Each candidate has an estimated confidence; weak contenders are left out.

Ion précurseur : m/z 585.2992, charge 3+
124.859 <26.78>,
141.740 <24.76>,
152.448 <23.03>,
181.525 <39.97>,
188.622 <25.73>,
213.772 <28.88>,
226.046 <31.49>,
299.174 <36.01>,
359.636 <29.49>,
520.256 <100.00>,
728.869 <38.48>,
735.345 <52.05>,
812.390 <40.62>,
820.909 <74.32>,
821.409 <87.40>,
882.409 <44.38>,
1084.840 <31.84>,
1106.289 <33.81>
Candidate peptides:
1. IGQTGTKSVFSQSGNSR | 90%
Mods: none
Formula: C72H120N24O27
Precursor mass error: +0.2 ppm
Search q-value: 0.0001
Source protein: Cell division cycle protein 27 homolog (CDC27, P30260)
Residues: 324-340
Taxon: Homo sapiens
Observed mass: 1752.876 Da
Order taken from the database: G2-Q3, T4-V9, S11-Q12, S13-R17
Ion assignments:
124.859 <26.78> unassigned,
141.740 <24.76> unassigned,
152.448 <23.03> unassigned,
181.525 <39.97> unassigned,
188.622 <25.73> unassigned,
213.772 <28.88> unassigned,
226.046 <31.49> unassigned,
299.174 <36.01> b3,
359.636 <29.49> unassigned,
520.256 <100.00> y5,
728.869 <38.48> unassigned,
735.345 <52.05> y7,
812.390 <40.62> y16-NH3++,
820.909 <74.32> y16++,
821.409 <87.40> y16++ iso1,
882.409 <44.38> y8,
1084.840 <31.84> unassigned,
1106.289 <33.81> unassigned

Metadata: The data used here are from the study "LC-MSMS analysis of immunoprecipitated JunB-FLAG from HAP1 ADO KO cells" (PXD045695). The sample material stems from Homo sapiens. The study asks whether N-terminal cysteine proteins are acetylated by NatA or oxidised by the oxygen-sensing enzyme ADO. Here, FLAG-tagged JunB was immunoprecipitated from ADO knockout HAP1 cells treated with control siRNA or siRNA against NAA10 or NAA20, with two biological replicates each. The JunB N-terminal acetylation status was then determined by LC-MS/MS. Sample conditions: strain: HAP1; material: cells; genotype: ADO knockout, transfected with JUNB-FLAG plasmid; health: chronic myelogenous leukemia derived cell line; treatment: non-targeting control siRNA; dose: 25 nM siRNA; medium: IMDM; extract: JUNB-FLAG immunoprecipitation (Flag-Trap), Arg-C digest. The mass spectrometer used was Orbitrap Eclipse, with HCD as the fragmentation method.